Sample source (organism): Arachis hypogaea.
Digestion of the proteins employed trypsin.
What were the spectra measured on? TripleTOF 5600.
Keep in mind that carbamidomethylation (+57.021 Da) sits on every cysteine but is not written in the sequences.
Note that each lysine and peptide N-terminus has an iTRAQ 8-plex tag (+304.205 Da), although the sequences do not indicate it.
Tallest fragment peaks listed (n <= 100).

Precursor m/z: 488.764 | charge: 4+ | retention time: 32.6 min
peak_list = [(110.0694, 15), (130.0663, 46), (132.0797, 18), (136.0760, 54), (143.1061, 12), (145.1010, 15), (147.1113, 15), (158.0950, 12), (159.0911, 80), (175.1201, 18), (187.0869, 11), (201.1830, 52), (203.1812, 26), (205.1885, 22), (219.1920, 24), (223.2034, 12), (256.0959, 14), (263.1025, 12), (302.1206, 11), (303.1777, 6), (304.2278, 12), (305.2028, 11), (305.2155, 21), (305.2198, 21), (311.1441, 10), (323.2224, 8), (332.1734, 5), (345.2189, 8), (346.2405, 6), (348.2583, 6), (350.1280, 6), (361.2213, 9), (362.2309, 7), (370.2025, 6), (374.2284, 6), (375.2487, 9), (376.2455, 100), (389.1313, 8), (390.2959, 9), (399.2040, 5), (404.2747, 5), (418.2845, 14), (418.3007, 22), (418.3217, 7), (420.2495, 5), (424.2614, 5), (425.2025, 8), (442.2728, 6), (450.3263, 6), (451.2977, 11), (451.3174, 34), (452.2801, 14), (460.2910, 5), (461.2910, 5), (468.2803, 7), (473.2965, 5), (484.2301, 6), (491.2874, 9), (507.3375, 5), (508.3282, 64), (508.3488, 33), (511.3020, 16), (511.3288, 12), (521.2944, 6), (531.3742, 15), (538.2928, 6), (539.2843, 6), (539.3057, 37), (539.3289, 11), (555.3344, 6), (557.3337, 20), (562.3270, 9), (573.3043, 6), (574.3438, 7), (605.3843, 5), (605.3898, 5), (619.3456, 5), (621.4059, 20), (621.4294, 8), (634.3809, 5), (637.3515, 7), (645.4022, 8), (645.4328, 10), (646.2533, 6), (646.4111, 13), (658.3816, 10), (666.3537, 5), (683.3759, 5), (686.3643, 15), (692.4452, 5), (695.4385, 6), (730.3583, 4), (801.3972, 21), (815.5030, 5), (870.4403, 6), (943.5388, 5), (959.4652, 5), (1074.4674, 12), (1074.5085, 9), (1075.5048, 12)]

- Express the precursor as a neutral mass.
  The expression (m/z − 1.00728) × 4 evaluates to 1951.027 Da.

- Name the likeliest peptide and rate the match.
  1. AYFDSADWALGK - highly likely, 90%

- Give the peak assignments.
  136.0760: imm. Y
159.0911: imm. W
348.2583: a1+
376.2455: b1+
451.3174: y1+
508.3488: y2+
521.2944: b2-H2O+
539.3057: b2+
621.4294: y3+
658.3816: a3+
686.3643: b3+
692.4452: y4+
801.3972: b4+
870.4403: b5-H2O+
959.4652: b6+
1074.5085: b7+

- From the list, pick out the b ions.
  b1, b2, b3, b4, b6 and b7.

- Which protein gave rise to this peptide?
  Uncharacterized protein (Ahy_A07g036900, A0A445CH97), residues 203 to 214 (shared; other genes: 4).

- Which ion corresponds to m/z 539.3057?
  m/z 539.3057 corresponds to b2+, i.e. the first 2 residues (AY), charge 1+.